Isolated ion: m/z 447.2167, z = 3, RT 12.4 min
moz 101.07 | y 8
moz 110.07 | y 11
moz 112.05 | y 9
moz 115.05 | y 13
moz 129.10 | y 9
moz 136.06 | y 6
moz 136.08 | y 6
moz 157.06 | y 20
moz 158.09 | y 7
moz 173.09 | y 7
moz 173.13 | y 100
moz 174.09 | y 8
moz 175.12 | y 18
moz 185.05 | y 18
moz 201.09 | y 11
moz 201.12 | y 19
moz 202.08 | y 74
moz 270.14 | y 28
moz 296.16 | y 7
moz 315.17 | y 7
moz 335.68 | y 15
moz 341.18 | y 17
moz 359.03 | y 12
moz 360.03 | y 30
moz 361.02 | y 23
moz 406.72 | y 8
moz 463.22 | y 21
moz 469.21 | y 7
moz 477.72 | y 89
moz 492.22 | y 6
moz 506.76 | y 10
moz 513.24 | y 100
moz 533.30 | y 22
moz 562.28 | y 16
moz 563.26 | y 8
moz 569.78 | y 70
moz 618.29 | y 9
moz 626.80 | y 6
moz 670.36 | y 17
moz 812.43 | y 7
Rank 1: SNLAGRYDNSSR (confidence 99%)
Molecular formula: C53H86N20O21 | Calculated mass: 1338.6276 Da | Error: +0.5 ppm | Share of listed intensity explained: 51% | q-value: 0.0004 | From protein: Trigger factor (tig, B8GX17) | Location: 278-289 | Protein's organism: Caulobacter vibrioides | Precursor neutral mass: 1338.628 Da
What each peak is: {"136.08": "Y immonium", "158.09": "y(1)-NH3", "174.09": "a(2)", "175.12": "y(1)", "185.05": "b(2)-NH3", "202.08": "b(2)", "315.17": "b(3)", "463.22": "y(4)", "469.21": "y(8)-NH3^2+", "477.72": "y(8)^2+", "492.22": "internal GRYD", "513.24": "y(9)^2+", "569.78": "y(10)^2+", "618.29": "y(11)-NH3^2+", "626.80": "y(11)^2+"}

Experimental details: The material is from Caulobacter vibrioides NA1000. Sample details: strain: NA1000; material: cells; genotype: wild type; time: exponential phase; medium: PYE; extract: SCX fraction, IMAC phosphopeptide enrichment. Protein digestion was performed with trypsin. Instrument used: Q Exactive. Fragmentation used: HCD.